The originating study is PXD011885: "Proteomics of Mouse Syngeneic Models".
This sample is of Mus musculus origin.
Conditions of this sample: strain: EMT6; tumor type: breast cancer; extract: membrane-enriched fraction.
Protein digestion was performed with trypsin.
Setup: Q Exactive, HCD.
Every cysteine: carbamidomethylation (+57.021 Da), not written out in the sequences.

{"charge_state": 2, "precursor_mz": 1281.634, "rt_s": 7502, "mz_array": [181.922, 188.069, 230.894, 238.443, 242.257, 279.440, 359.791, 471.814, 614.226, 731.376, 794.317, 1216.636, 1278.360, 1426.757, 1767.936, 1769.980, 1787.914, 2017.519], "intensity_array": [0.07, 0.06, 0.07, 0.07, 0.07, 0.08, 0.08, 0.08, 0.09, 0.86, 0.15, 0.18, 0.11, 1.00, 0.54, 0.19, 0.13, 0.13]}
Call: LLCMCPVDFHGIFQLDERRR
Confidence: about even
Runners-up: VYCENQPMLPIGLSDIPGEAMVK with an M+1 precursor - less likely
Observed mass: 2561.253 Da
Interpreted peaks, assuming the first:
y(5)+ 731.376
y(11)+ 1426.757
y(14)+ 1787.914